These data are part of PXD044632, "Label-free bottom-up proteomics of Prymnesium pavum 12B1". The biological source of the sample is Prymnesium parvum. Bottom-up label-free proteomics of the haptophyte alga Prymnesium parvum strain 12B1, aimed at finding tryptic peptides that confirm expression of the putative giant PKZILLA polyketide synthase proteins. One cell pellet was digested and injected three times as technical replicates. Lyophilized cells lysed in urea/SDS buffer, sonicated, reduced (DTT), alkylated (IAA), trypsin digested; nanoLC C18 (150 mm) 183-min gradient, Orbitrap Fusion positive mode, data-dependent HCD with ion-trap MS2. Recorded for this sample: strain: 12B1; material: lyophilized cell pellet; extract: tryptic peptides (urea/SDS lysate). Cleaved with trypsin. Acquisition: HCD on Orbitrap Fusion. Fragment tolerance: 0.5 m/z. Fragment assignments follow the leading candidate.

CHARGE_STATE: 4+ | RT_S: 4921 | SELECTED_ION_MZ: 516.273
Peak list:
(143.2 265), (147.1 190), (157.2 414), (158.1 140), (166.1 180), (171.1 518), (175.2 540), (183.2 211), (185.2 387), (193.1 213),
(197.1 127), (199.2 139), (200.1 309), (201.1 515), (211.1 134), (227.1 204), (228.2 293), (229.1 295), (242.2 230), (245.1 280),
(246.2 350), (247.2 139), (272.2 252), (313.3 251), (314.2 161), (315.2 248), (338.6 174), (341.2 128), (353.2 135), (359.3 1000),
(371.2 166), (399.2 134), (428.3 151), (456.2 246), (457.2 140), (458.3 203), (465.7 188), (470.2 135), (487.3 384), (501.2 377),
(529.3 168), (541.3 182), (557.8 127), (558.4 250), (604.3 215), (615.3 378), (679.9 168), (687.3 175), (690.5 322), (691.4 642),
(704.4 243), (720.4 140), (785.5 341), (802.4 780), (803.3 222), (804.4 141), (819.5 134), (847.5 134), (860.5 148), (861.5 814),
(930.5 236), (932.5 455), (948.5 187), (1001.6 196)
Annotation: y1-H2O = 157.2, y1 = 175.2, y2-H2O = 228.2, y2-NH3 = 229.1, b2 = 242.2, y2 = 246.2, y3 = 359.3, b3 = 371.2, y4 = 487.3, y9++ = 501.2, b5 = 541.3, y10++ or b10-H2O++ = 557.8, y5 = 558.4, y11++ = 615.3, b6 = 704.4, y7 = 802.4, y7 M+1 = 803.3, y8 = 930.5, b8 = 948.5, y9 = 1001.6
Assignment: LKELGYEDIAKDEAQLAR
Probability correct: 0.99
Alternative assignments: none close
Modified residues: none
Molecular formula: C90H148N24O31
Calculated mass: 2061.0742 Da
Explained intensity: 39%
Bond coverage: 14 of 17
From protein: 2-isopropylmalate synthase (AB1Y20_001976, A0AB34J9P6)
Location: 877-894
Taxon: Prymnesium parvum
Neutral mass: 2061.063 Da
Order taken from the database: L1-K2, L4-G5, D12-E13